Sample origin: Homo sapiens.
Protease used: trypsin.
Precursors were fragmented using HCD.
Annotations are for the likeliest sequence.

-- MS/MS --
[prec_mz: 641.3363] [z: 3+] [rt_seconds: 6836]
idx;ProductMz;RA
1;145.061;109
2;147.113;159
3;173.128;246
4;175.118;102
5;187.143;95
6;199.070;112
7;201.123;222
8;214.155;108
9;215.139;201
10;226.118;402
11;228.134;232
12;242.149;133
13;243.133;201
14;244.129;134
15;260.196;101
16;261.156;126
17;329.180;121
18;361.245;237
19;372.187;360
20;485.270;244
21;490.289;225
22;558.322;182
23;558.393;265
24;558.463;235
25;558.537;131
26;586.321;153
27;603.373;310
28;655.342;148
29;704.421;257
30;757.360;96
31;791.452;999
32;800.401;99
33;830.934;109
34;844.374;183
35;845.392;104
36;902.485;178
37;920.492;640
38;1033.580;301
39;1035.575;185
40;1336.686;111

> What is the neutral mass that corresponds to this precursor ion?
Evaluating 3 × (m/z − 1.00728) gives 1920.987 Da.

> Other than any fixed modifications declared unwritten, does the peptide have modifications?
Yes, it carries carbamylation on the N-terminus.

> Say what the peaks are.
145.061 -> b1, 147.113 -> y1, 187.143 -> internal LT-CO, 214.155 -> internal QL-CO, 215.139 -> internal LT, 226.118 -> b2-H2O, 228.134 -> internal VQ, 242.149 -> internal QL, 243.133 -> internal EL, 244.129 -> b2, 260.196 -> y2, 361.245 -> y3, 372.187 -> b3, 485.270 -> b4, 490.289 -> y4, 558.322 -> a5, 586.321 -> b5, 603.373 -> y5, 655.342 -> b6-H2O, 704.421 -> y6, 791.452 -> y7, 830.934 -> y15-H2O 2+, 902.485 -> y8-H2O, 920.492 -> y8, 1033.580 -> y9, 1336.686 -> y12

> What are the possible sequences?
(carb)-TVQLTSSELESTLETLK (prob. 0.99)

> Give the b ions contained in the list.
b1, b2, b3, b4 and b5.

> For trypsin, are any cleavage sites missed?
Missed cleavages: none.